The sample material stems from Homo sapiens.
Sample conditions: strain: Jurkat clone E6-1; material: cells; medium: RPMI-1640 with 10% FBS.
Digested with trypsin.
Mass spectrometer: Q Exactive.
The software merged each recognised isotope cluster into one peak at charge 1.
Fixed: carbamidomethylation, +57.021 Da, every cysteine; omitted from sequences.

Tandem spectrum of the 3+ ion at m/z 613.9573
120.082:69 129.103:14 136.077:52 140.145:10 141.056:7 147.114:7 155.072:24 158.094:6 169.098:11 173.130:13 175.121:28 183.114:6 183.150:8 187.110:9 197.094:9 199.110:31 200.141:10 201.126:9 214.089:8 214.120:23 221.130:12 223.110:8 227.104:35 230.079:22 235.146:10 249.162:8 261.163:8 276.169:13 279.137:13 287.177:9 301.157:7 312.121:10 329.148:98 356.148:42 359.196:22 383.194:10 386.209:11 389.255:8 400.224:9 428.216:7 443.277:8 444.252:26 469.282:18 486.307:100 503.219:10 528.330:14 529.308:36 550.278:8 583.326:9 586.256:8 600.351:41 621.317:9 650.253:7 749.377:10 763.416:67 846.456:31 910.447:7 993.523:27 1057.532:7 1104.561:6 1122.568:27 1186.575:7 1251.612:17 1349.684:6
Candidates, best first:
* VNDVPEEFM[Oxidation]YNPLTR: almost certain, 99%
Modifications: oxidation on M9
Theoretical neutral mass: 1838.8509 Da
Taxon: Homo sapiens
Ions assigned: {"120.082": "immonium F", "136.077": "immonium Y", "158.094": "y1-NH3", "175.121": "y1", "197.094": "b2-NH3", "199.110": "internal PE-CO", "214.120": "b2", "227.104": "internal PE", "230.079": "internal ND", "235.146": "y4-NH3++", "276.169": "y2", "312.121": "b3-NH3", "329.148": "b3", "356.148": "internal PEE", "389.255": "y3", "400.224": "a4", "428.216": "b4", "469.282": "y4-NH3", "486.307": "y4", "503.219": "internal PEEF", "583.326": "y5-NH3", "600.351": "y5", "650.253": "internal PEEFM[Oxidation]", "763.416": "y6", "846.456": "y7-CH4SO", "910.447": "y7", "993.523": "y8-CH4SO", "1057.532": "y8", "1122.568": "y9-CH4SO", "1186.575": "y9", "1251.612": "y10-CH4SO"}